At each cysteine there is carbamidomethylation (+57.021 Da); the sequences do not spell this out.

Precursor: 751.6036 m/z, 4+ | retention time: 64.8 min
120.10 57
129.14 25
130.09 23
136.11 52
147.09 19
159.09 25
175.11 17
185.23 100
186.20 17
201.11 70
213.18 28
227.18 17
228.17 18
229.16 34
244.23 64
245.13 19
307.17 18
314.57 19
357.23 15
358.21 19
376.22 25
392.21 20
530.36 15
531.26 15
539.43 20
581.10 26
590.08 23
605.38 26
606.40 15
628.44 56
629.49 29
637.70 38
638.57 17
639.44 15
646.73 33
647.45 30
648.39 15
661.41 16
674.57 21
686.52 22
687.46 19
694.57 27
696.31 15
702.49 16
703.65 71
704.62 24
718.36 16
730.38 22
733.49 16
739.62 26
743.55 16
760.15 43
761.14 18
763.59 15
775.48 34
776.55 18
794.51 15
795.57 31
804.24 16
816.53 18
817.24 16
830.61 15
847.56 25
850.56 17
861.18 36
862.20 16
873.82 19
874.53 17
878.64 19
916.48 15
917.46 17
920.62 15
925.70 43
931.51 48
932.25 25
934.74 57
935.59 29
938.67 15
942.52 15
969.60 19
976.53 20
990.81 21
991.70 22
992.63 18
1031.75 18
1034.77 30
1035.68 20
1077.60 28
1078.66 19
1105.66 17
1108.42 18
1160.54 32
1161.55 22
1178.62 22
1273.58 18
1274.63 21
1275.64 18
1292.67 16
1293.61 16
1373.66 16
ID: MDEINDAFSLFDQEGDGKLDYKDIPK
Confidence: 99%
Competing matches: none found
PTMs: none | Elemental formula: C132H199N31O47S | Precursor error: -0.1 ppm | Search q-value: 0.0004 | Protein match: EF-hand domain-containing protein (A0A913X7K1) | Position in protein: 9-34 | Organism: Exaiptasia diaphana | Measured neutral mass: 3002.385 Da | Residues the ladder does not order: M1-E3, I4-D6, A7-F8, S9-L10, D12-Q13, E14-L19, D20-D23
Matched peaks: 120.10 (imm F), 129.14 (y(1)-H2O), 136.11 (imm Y), 147.09 (y(1)), 227.18 (y(2)-NH3), 229.16 (b(2)-H2O), 244.23 (y(2)), 357.23 (y(3)), 358.21 (b(3)-H2O), 376.22 (b(3)), 718.36 (b(6)), 739.62 (y(13)++), 861.18 (y(15)++), 878.64 (y(7)), 934.74 (y(16)++), 1034.77 (y(18)++), 1108.42 (y(19)++ or a(10)), 1274.63 (y(11)-NH3), 1275.64 (y(11)-NH3 13C)

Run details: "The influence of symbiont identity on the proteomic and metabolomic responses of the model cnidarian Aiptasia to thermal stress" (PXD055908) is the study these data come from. The sample derives from Exaiptasia diaphana. The study asks how the identity of the dinoflagellate symbiont (native Breviolum minutum versus non-native Symbiodinium microadriaticum or Durusdinium trenchii) shapes the host proteome and metabolome response of the anemone Aiptasia to heat stress. Inoculated anemones were kept at control temperature or ramped to 32 °C, with 5 replicate jars per symbiont and temperature, and the host fraction was analysed. Cleaved with trypsin. Acquired on Orbitrap Fusion Lumos with HCD. Low-resolution MS/MS; allow 0.5 m/z on fragment masses.